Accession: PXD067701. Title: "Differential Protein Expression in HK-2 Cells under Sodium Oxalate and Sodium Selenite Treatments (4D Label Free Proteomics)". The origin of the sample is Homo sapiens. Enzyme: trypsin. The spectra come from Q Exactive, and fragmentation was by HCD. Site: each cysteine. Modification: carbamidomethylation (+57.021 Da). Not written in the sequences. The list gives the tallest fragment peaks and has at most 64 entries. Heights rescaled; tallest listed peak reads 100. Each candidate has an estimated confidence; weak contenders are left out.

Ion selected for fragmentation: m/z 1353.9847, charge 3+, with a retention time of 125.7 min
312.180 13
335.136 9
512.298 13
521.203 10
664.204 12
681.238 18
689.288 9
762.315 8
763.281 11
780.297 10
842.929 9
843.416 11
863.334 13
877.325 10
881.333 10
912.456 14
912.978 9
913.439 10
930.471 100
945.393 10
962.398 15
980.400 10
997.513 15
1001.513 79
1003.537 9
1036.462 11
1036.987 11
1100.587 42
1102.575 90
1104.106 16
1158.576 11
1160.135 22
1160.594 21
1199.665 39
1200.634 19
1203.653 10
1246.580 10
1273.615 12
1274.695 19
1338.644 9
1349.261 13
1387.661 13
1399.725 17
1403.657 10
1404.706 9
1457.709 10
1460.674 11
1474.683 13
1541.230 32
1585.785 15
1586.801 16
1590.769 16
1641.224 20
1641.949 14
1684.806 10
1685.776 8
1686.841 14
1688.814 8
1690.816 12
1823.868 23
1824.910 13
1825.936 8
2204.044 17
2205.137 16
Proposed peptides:
  DAYGNCVTVCNMENLDPLGIHTGESIVVAPSQTLNDR (90%)
Error: +13.6 ppm
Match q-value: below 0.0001
Observed mass: 4058.932 Da
Stretches of unproven order: D1-N5, C10-D16, P17-L18, G19-I20, T22-V27, P30-R37
Ions assigned: 335.136 internal-YGN, 521.203 b5+, 664.204 b6-NH3+, 681.238 b6+, 763.281 b7-NH3+, 780.297 b7+, 863.334 b8-H2O+, 881.333 b8+, 912.456 y17++, 913.439 y8-NH3+, 930.471 y8+, 962.398 b9-H2O+, 980.400 b9+, 997.513 y19++, 1001.513 y9+, 1100.587 y10+, 1102.575 y21++, 1686.841 y16+